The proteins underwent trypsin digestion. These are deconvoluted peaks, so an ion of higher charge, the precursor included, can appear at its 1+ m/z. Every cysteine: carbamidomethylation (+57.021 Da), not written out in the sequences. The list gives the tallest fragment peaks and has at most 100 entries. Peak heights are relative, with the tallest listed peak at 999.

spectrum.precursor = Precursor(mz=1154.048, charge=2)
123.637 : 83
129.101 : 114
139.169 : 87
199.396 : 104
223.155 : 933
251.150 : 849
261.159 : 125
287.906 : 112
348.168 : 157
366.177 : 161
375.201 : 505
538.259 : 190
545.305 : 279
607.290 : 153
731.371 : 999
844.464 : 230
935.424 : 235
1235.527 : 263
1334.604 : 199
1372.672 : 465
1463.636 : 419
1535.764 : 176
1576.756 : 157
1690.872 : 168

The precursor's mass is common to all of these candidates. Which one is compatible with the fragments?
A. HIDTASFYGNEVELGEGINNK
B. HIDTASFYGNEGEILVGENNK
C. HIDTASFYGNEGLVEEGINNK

The answer is A. b and y ions matched in the spectrum: 14 for A, 8 for B and 9 for C.

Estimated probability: 99%
Peak assignments:
129.101: y1-18
223.155: a2
251.150: b2
261.159: y2
348.168: b3-18
366.177: b3
375.201: y3
538.259: b5
545.305: y5
607.290: b6-18
731.371: y7
844.464: y8
935.424: b8
1235.527: b11
1334.604: b12
1372.672: y13
1463.636: b13
1576.756: b14